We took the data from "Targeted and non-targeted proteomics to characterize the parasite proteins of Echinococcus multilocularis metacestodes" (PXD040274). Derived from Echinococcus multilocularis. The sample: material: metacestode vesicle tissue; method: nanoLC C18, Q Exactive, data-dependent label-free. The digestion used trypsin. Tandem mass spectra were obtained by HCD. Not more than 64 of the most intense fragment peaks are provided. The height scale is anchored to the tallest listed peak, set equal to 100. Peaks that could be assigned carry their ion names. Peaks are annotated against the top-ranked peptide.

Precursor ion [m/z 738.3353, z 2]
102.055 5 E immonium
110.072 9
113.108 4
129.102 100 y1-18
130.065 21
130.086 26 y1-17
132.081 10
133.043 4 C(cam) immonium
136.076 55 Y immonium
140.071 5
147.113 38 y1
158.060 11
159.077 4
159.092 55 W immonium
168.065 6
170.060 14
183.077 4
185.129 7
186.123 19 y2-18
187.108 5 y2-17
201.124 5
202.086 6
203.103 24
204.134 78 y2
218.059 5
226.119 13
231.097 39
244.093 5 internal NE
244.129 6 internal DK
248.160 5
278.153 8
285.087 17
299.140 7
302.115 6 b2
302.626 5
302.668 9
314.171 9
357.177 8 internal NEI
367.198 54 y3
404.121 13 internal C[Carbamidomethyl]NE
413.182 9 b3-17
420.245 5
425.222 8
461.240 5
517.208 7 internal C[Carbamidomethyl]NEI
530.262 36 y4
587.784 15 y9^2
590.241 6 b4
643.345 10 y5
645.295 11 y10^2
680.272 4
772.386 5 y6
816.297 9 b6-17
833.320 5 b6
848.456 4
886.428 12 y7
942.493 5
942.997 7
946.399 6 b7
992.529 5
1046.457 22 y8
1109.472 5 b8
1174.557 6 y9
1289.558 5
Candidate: WDKC[Carbamidomethyl]NEIYYGK [secure]
Modified residues: carbamidomethylation on C4
Backbone bonds with an ion: 10 of 10
Source protein: ATP synthase subunit b (EmuJ_001151500, A0A068YNW8)
Protein positions: 75-85
Organism: Echinococcus multilocularis
Neutral mass: 1474.656 Da